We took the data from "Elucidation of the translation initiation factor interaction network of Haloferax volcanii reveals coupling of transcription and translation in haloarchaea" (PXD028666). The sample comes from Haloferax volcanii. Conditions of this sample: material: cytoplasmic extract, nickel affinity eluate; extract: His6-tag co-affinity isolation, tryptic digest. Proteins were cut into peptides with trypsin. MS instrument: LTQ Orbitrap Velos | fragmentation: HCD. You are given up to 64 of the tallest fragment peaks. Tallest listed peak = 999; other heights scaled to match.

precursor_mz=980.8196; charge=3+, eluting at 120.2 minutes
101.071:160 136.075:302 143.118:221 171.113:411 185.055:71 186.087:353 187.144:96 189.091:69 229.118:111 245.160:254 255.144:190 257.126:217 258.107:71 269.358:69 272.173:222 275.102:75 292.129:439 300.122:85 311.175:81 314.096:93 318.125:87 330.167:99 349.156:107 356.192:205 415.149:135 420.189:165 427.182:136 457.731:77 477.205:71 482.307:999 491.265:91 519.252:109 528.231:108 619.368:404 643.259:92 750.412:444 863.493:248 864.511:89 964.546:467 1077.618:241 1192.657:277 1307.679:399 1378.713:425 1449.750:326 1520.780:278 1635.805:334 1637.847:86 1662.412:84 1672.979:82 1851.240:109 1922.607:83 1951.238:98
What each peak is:
272.173  y2
482.307  y4
619.368  y5
750.412  y6
863.493  y7
964.546  y8
1077.618  y9
1192.657  y10
1307.679  y11
1378.713  y12
1449.750  y13
1520.780  y14
1635.805  y15
171.113  b2
356.192  b4
519.252  b5
255.144  y2-NH3
143.118  a2
491.265  a5
186.087  internal-GQ
229.118  internal-ID
257.126  internal-AGQ
258.107  internal-DAA
292.129  internal-QY
330.167  internal-TLD
420.189  internal-QYQ
101.071  immonium Q
136.075  immonium Y
Possible identities:
  VAGQYQIDSETLDAAADDLTIMHPLPR (confidence 0.99)
Modified residues: none | Formula: C127H202N34O44S | Share of listed intensity explained: 78% | Backbone bonds with an ion: 16 of 26 | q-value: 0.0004 | Order taken from the database: V1-A2, G3-Q4, Q6-L12, P24-L25, P26-R27